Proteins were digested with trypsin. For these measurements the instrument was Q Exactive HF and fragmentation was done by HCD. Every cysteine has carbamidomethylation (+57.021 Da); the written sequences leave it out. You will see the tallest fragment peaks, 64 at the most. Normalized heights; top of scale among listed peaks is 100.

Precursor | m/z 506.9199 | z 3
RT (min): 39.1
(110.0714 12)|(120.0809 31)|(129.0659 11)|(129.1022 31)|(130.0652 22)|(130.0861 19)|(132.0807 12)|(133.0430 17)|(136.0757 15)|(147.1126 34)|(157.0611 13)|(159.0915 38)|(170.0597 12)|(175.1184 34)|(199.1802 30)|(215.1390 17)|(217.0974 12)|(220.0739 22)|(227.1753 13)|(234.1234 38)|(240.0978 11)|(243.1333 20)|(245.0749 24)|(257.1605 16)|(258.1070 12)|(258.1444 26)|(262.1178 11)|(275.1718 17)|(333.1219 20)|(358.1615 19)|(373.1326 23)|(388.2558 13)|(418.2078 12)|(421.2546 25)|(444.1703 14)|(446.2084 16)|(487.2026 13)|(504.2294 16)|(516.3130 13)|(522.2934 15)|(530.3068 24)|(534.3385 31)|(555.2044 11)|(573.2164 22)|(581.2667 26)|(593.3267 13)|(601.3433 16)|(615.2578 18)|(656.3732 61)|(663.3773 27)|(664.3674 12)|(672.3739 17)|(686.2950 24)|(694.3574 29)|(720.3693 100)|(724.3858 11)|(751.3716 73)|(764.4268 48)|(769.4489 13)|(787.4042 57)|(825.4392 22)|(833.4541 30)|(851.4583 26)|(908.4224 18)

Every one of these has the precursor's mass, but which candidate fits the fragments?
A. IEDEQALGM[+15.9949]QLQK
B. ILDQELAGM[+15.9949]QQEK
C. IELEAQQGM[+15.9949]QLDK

Answer: A (IEDEQALGM[+15.9949]QLQK). Matches among the b and y ions: 11 for A, 2 for B and 3 for C.

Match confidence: firm
What each peak is: 129.1022 [y1-H2O], 130.0861 [y1-NH3], 147.1126 [y1], 215.1390 [a2], 243.1333 [b2], 257.1605 [y2-H2O], 258.1444 [y2-NH3], 275.1718 [y2], 333.1219 [internal GM[+15.9949]Q], 358.1615 [b3], 373.1326 [internal DEQ], 388.2558 [y3], 444.1703 [internal DEQA], 446.2084 [internal LGM[+15.9949]Q], 487.2026 [b4], 516.3130 [y4], 615.2578 [b5], 656.3732 [y6-CH4SO], 686.2950 [b6], 720.3693 [y6], 833.4541 [y7]